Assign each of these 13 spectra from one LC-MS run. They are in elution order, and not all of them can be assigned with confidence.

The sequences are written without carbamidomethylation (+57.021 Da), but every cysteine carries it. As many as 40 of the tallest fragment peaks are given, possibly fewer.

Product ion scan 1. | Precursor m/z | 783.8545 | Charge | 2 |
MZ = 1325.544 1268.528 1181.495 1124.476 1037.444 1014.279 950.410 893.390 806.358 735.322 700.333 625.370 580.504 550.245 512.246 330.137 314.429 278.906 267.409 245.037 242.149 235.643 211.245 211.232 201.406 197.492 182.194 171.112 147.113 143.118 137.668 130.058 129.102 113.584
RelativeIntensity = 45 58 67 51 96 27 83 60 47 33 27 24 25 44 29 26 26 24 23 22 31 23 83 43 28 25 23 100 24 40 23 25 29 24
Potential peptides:
  GLAGSGSSGSANASNSDK | 0.99
Chemical formula: C59H99N21O29
Backbone bonds with an ion: 12 of 17
Protein: Transcriptional repressor protein YY1-like isoform X1 (LOC116300597, A0A6P8IF63)
Precursor neutral mass: 1565.694 Da
Fragment assignments:
* 171.112 = b2
* 1037.444 = y11
* 950.410 = y10
* 1181.495 = y13
* 893.390 = y9
* 1268.528 = y14
* 1124.476 = y12
* 806.358 = y8
* 1325.544 = y15
* 550.245 = y5
* 143.118 = a2
* 735.322 = y7
* 242.149 = b3
* 512.246 = b7-H2O
* 129.102 = y1-H2O
* 330.137 = int GSAN
* 147.113 = y1

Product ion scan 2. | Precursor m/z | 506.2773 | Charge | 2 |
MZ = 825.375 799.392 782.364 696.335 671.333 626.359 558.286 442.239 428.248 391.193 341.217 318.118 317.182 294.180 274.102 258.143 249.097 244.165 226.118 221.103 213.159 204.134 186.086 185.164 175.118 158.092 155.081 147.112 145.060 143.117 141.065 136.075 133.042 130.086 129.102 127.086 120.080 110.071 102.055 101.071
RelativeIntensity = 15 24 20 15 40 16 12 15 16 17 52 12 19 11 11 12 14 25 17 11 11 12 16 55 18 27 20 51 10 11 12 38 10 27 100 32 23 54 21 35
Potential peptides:
  IVQGGESPPK | 0.99
Chemical formula: C44H74N12O15
Backbone bonds with an ion: 6 of 9
Protein: Trichohyalin-like isoform X1 (LOC116299023, A0A6P8IDH8)
Precursor neutral mass: 1010.540 Da
Fragment assignments:
* 129.102 = y1-H2O
* 185.164 = a2
* 341.217 = b3
* 147.112 = y1
* 671.333 = b7
* 101.071 = Imm-Q
* 130.086 = y1-NH3
* 244.165 = y2
* 799.392 = y8
* 102.055 = Imm-E
* 782.364 = y8-NH3
* 391.193 = y8-H2O++
* 428.248 = y4
* 213.159 = b2
* 274.102 = int GES

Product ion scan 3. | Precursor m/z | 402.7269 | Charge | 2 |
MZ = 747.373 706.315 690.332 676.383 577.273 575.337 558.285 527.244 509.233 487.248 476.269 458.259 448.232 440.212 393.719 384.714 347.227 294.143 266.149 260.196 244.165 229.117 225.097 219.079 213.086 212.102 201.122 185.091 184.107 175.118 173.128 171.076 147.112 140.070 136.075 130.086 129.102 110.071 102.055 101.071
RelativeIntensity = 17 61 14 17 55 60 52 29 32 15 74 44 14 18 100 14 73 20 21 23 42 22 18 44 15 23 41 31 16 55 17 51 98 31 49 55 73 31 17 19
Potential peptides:
  QTVESLK | 0.99
Chemical formula: C34H61N9O13
Backbone bonds with an ion: 6 of 6
Precursor neutral mass: 803.439 Da
Fragment assignments:
* 393.719 = precursor-H2O++
* 147.112 = y1
* 476.269 = y4
* 347.227 = y3
* 129.102 = y1-H2O
* 575.337 = y5
* 130.086 = y1-NH3
* 458.259 = y4-H2O
* 201.122 = int TV
* 527.244 = b5-H2O
* 212.102 = b2-H2O
* 260.196 = y2
* 229.117 = int VE
* 101.071 = a1
* 440.212 = b4-H2O
* 102.055 = Imm-E
* 676.383 = y6
* 173.128 = int TV-CO
* 213.086 = b2-NH3

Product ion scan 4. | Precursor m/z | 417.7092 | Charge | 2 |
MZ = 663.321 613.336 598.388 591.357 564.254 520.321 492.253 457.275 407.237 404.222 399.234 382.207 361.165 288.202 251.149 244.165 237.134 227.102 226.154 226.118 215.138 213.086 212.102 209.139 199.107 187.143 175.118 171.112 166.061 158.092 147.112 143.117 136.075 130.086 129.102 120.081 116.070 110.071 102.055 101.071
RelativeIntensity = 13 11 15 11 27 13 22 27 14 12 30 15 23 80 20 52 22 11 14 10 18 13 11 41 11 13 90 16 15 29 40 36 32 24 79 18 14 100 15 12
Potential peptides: no peptide assigned
Precursor neutral mass: 833.404 Da

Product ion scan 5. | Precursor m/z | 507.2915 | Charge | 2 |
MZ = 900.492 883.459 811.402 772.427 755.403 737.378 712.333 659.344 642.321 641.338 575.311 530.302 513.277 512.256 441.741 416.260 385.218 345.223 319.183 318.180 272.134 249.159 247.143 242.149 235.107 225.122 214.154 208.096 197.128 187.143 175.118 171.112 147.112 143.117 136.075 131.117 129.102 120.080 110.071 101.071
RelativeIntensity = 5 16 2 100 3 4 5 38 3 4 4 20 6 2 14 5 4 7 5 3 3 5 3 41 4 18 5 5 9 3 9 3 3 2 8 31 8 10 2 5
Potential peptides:
  LQIENAGLR | 0.99
Chemical formula: C43H76N14O14
Backbone bonds with an ion: 7 of 8
Protein: GRIP and coiled-coil domain-containing protein 2-like (LOC116301995, A0A6P8IJG5)
Precursor neutral mass: 1012.568 Da
Fragment assignments:
* 772.427 = y7
* 242.149 = b2
* 659.344 = y6
* 530.302 = y5
* 225.122 = b2-NH3
* 883.459 = y8-NH3
* 441.741 = y8-H2O++
* 175.118 = y1
* 345.223 = y3
* 513.277 = y5-NH3
* 900.492 = y8
* 214.154 = a2
* 416.260 = y4
* 101.071 = Imm-Q
* 641.338 = y6-H2O
* 755.403 = y7-NH3
* 642.321 = y6-NH3
* 171.112 = int GL
* 143.117 = int GL-CO

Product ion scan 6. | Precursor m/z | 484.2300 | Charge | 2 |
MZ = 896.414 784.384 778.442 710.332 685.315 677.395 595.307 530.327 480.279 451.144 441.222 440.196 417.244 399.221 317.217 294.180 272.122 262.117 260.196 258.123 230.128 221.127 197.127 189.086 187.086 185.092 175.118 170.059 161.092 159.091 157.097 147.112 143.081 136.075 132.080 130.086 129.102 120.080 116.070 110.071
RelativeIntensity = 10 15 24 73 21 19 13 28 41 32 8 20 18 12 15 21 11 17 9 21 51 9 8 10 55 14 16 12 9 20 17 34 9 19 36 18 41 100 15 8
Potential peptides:
  AWDDYGIK | 0.99
Chemical formula: C45H62N10O14
Backbone bonds with an ion: 7 of 7
Protein: Marginal zone B- and B1-cell-specific protein-like (LOC116292285, A0A6P8HKK5)
Precursor neutral mass: 966.445 Da
Fragment assignments:
* 710.332 = y6
* 230.128 = a2
* 129.102 = y1-H2O
* 480.279 = y4
* 147.112 = y1
* 451.144 = int DDYG
* 258.123 = b2
* 159.091 = Imm-W
* 440.196 = y7-NH3++
* 136.075 = Imm-Y
* 130.086 = y1-NH3
* 317.217 = y3
* 595.307 = y5
* 896.414 = y7
* 260.196 = y2

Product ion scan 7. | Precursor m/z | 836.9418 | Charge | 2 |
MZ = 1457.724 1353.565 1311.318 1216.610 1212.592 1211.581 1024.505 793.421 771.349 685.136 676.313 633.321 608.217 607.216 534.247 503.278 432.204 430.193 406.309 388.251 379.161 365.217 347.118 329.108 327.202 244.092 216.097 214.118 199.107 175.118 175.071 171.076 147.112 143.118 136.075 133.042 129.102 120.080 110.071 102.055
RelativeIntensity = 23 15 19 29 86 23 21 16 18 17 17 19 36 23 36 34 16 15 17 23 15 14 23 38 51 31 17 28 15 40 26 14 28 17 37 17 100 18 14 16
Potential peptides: unidentified
Precursor neutral mass: 1671.869 Da

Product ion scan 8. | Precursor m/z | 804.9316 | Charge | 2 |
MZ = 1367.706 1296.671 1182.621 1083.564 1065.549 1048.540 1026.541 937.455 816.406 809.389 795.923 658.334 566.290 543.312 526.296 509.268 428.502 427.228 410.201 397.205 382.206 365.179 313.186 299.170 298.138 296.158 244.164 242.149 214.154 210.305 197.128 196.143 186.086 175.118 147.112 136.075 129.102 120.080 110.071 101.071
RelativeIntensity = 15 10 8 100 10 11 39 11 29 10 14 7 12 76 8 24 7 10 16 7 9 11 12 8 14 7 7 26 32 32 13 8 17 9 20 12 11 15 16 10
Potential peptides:
  QLANVGPIGTDPEAVK | 0.99
Chemical formula: C70H117N19O24
Backbone bonds with an ion: 9 of 15
Protein: Nesprin-1-like (LOC116308019, A0A6P8J3K3)
Precursor neutral mass: 1607.849 Da
Fragment assignments:
* 1083.564 = y11
* 543.312 = y5
* 1026.541 = y10
* 214.154 = a2
* 816.406 = y8
* 242.149 = b2
* 509.268 = b5-NH3
* 147.112 = y1
* 186.086 = int AN
* 410.201 = b4-NH3
* 1367.706 = y14
* 298.138 = int PEA
* 795.923 = precursor-H2O++
* 313.186 = b3
* 566.290 = b6-NH3
* 129.102 = y1-H2O
* 1048.540 = b11-H2O
* 427.228 = b4
* 1296.671 = y13
* 1065.549 = y11-H2O
* 101.071 = a1
* 299.170 = int LAN
* 526.296 = b5
* 1182.621 = y12
* 296.158 = b3-NH3
* 658.334 = y6
* 397.205 = int PEAV

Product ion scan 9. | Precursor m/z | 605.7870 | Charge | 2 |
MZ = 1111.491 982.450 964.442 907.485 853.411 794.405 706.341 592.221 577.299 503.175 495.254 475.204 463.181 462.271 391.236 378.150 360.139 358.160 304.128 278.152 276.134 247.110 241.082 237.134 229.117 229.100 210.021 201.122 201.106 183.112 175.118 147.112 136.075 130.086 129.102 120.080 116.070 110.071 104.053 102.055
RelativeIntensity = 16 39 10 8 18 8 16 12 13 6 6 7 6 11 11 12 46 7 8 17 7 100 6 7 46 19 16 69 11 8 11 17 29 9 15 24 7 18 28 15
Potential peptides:
  VEEFEDAIMK | 0.99
Chemical formula: C53H83N11O19S
Backbone bonds with an ion: 9 of 9
Protein: Ribonuclease Oy-like (LOC116305257, A0A6P8IYF9)
Precursor neutral mass: 1209.559 Da
Fragment assignments:
* 201.122 = a2
* 229.117 = b2
* 982.450 = y8
* 104.053 = Imm-M
* 120.080 = Imm-F
* 853.411 = y7
* 278.152 = y2
* 147.112 = y1
* 706.341 = y6
* 1111.491 = y9
* 102.055 = Imm-E
* 129.102 = y1-H2O
* 577.299 = y5
* 391.236 = y3
* 462.271 = y4
* 964.442 = y8-H2O
* 130.086 = y1-NH3
* 358.160 = b3
* 463.181 = int FEDA

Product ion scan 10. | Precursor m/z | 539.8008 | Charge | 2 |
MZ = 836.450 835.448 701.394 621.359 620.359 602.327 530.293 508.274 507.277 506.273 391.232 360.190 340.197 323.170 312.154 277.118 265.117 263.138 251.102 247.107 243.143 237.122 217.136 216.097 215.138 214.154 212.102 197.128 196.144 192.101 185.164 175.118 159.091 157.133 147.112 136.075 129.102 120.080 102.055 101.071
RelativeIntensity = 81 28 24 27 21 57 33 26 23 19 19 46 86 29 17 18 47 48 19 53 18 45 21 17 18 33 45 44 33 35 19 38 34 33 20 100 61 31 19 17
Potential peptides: not identified
Precursor neutral mass: 1077.587 Da

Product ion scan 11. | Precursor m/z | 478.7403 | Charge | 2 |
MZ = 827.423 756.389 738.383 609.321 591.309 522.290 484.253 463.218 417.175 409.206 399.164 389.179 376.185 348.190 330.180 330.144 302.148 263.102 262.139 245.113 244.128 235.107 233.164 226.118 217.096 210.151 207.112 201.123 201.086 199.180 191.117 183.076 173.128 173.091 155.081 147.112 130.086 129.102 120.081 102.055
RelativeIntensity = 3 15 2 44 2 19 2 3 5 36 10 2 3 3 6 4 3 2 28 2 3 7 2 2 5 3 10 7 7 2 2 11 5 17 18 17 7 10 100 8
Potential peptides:
  EAFSLFDK | 0.99
Chemical formula: C45H65N9O14
Backbone bonds with an ion: 7 of 7
Precursor neutral mass: 955.466 Da
Fragment assignments:
* 120.081 = Imm-F
* 609.321 = y5
* 409.206 = y3
* 262.139 = y2
* 522.290 = y4
* 147.112 = y1
* 173.091 = a2
* 756.389 = y6
* 183.076 = b2-H2O
* 207.112 = int FS-CO
* 129.102 = y1-H2O
* 102.055 = a1
* 235.107 = int FS
* 201.123 = int SL
* 201.086 = b2
* 130.086 = y1-NH3
* 330.180 = int FSL-H2O
* 417.175 = b4-H2O
* 217.096 = int FS-H2O
* 173.128 = int SL-CO
* 330.144 = b3-H2O
* 244.128 = y2-H2O
* 827.423 = y7
* 463.218 = int SLFD
* 376.185 = int LFD
* 348.190 = int FSL
* 591.309 = y5-H2O
* 738.383 = y6-H2O
* 263.102 = int FD
* 245.113 = y2-NH3

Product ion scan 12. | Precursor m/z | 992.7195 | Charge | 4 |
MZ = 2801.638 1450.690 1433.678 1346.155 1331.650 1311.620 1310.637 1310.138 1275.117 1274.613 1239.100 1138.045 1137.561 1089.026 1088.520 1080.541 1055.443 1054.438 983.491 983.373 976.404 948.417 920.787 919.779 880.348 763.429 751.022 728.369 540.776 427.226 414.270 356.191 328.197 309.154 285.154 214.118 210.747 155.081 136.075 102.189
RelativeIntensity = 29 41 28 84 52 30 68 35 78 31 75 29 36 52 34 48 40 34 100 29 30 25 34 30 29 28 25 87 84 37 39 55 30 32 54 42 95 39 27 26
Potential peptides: no confident match
Precursor neutral mass: 3966.849 Da

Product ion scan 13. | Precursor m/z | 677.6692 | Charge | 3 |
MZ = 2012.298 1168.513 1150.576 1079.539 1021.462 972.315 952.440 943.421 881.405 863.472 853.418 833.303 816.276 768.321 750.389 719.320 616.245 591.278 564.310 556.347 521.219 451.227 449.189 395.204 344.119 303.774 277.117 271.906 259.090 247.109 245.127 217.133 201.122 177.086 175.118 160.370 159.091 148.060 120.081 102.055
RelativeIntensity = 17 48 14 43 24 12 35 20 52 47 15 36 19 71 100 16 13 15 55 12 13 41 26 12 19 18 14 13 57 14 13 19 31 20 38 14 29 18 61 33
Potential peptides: unassigned
Precursor neutral mass: 2029.986 Da

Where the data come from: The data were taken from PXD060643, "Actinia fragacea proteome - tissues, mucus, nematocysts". organism=Actinia fragacea. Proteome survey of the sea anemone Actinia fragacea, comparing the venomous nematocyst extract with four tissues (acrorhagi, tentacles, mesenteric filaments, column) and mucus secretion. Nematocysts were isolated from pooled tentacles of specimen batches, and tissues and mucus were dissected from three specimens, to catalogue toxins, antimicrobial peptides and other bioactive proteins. Recorded for this sample: extract: SDT buffer protein extract, trypsin digest. Proteolytic enzyme: trypsin. Acquisition was done on Q Exactive HF.